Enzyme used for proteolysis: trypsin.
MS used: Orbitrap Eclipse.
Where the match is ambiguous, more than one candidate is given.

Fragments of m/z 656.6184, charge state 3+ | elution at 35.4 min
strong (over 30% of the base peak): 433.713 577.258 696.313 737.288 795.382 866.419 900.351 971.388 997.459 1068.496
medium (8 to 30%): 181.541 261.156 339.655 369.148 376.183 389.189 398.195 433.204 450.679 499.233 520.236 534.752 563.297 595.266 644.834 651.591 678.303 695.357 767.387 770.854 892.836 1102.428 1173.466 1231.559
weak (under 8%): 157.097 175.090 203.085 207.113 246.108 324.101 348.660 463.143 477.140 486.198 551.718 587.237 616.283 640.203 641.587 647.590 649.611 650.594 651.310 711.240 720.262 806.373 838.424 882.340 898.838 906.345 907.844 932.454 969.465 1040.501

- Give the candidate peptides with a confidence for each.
  - RSGMYTVAMAYC[Carbamidomethyl]GSGN[Deamidated]NK - 90%
- RSGMYTVAMAYC[Carbamidomethyl]GSGNN[Deamidated]K - 5%
Same sequence; the site is what is uncertain.

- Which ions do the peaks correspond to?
  175.09 -> internal AM-CO, 203.09 -> internal AM, 261.16 -> y2, 324.10 -> internal YC[Carbamidomethyl], 339.66 -> b6-H2O^2, 348.66 -> b6^2, 369.15 -> y7^2, 376.18 -> y3, 389.19 -> b7-H2O^2, 398.20 -> b7^2, 433.20 -> y4, 433.71 -> b8^2, 450.68 -> y8^2, 486.20 -> y9^2, 499.23 -> b9^2, 520.24 -> y5, 534.75 -> b10^2, 551.72 -> y10^2, 577.26 -> y6, 587.24 -> y11^2, 595.27 -> b5, 616.28 -> b11^2, 678.30 -> b6-H2O, 696.31 -> b6, 720.26 -> y7-NH3, 737.29 -> y7, 767.39 -> a7, 795.38 -> b7, 838.42 -> a8, 866.42 -> b8, 882.34 -> y8-H2O, 900.35 -> y8, 969.47 -> a9, 971.39 -> y9, 997.46 -> b9, 1040.50 -> a10, 1068.50 -> b10, 1102.43 -> y10, 1173.47 -> y11, 1231.56 -> b11